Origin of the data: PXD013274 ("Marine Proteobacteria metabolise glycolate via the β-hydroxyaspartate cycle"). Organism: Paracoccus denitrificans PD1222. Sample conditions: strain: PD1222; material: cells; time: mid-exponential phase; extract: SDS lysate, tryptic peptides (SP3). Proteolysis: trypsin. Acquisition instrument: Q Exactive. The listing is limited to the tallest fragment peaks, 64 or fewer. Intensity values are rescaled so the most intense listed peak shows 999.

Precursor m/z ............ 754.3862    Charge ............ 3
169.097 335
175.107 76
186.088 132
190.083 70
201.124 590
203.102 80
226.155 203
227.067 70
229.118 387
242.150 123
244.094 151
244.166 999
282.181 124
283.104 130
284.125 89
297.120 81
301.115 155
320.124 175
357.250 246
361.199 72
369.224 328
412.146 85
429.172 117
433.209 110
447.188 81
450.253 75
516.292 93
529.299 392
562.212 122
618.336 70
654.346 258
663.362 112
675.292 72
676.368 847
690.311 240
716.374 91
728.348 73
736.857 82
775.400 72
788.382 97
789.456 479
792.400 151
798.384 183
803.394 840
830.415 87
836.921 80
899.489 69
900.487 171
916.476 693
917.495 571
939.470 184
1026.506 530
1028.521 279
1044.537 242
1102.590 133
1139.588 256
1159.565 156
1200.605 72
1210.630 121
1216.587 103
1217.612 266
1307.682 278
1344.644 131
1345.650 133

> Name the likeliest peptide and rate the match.
KPGEYDLLQDGQQIFGDLPK (0.99)

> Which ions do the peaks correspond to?
244.166  y2
676.368  y6
803.394  b7
916.476  b8
201.124  internal-DL-CO
789.456  y7
529.299  y5
229.118  internal-DL
1217.612  y11
357.250  y3
1044.537  b9
690.311  b6
226.155  b2
320.124  internal-FGD
900.487  y8-NH3
1159.565  b10
301.115  internal-QDG
244.094  internal-QD
1102.590  y10
1345.650  b12 13C
186.088  internal-GQ
1344.644  b12
242.150  internal-LQ
562.212  internal-PGEYD
429.172  internal-QDGQ
433.209  internal-IFGD
1216.587  b11
284.125  internal-PGE
736.857  b13++
447.188  internal-PGEY
450.253  y8-H2O++
728.348  b13-NH3++
775.400  a7

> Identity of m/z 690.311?
The peak at m/z 690.311 is b6: the first 6 residues (KPGEYD), charge 1+.